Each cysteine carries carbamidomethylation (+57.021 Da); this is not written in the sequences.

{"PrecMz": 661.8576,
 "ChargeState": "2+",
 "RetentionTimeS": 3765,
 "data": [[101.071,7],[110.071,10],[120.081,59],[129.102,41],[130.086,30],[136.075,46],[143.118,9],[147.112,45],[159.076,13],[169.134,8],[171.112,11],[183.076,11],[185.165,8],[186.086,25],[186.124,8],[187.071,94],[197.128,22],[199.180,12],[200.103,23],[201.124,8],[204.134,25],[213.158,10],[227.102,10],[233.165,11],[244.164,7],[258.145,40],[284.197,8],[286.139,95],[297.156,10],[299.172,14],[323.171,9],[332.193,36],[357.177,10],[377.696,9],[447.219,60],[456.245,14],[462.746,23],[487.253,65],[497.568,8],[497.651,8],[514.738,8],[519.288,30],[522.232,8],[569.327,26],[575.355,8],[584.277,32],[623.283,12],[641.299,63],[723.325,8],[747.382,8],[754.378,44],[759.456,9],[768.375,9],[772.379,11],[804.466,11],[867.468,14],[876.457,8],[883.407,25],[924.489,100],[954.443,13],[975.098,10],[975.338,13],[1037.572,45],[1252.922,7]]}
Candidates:
1. GEVLGLLGHN[Deamidated]GAGK (fairly high)
2. GEVIGLLGHN[Deamidated]GAGK (very low)
The I/L forms fit the peaks equally well.
Chemical formula: C57H95N17O19 | Precursor error: +1.2 ppm | Share of listed intensity explained: 70% | Order not fixed by the main ion series: G1-E2, G11-A12
Marked peaks for the leading candidate: 147.112 y1, 204.134 y2, 332.193 y4, 447.219 y5, 584.277 y6, 641.299 y7, 754.378 y8, 377.696 y8++, 867.468 y9, 924.489 y10, 462.746 y10++, 1037.572 y11, 519.288 y11++, 187.071 b2, 286.139 b3, 456.245 b5, 569.327 b6, 129.102 y1-H2O, 130.086 y1-NH3, 186.124 y2-H2O, 487.253 b10-H2O++, 159.076 a2, 258.145 a3, 143.118 int LG-CO, 171.112 int LG, 185.165 int VL-CO, 186.086 int GAG, 213.158 int VL, 284.197 int LGL, 110.071 immonium H

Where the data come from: organism=Homo sapiens. Recorded for this sample: method: Q Exactive, LC-MS/MS. Digestion protease: trypsin. Fragmented using HCD.